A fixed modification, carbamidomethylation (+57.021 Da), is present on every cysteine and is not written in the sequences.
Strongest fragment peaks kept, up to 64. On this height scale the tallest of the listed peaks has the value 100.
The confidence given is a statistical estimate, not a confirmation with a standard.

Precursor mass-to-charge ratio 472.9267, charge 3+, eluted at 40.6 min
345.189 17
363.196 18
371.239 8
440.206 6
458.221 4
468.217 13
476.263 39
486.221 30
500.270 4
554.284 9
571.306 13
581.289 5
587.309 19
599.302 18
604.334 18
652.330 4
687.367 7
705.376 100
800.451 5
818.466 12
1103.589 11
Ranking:
1. AEIGDLITQLESK (confident, 99%)
Mods: none
Elemental formula: C61H105N15O23
Calculated monoisotopic mass: 1415.7508 Da
Precursor error: +5.3 ppm
Intensity explained: 81%
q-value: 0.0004
Interpreted peaks:
705.376,y6
476.263,y4
486.221,b5
587.309,y5-NH3
604.334,y5
599.302,b6
468.217,b5-H2O
571.306,a6
818.466,y7
1103.589,y10
687.367,y6-H2O
581.289,b6-H2O
800.451,y7-H2O
458.221,a5

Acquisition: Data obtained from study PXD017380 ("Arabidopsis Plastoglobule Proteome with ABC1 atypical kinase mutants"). The sample was obtained from Arabidopsis thaliana. Experimental condition: strain: Col-0; time: 2.5 weeks growth; medium: soil, 16 hour photoperiod. The digest was prepared with trypsin. Data acquired on Q Exactive.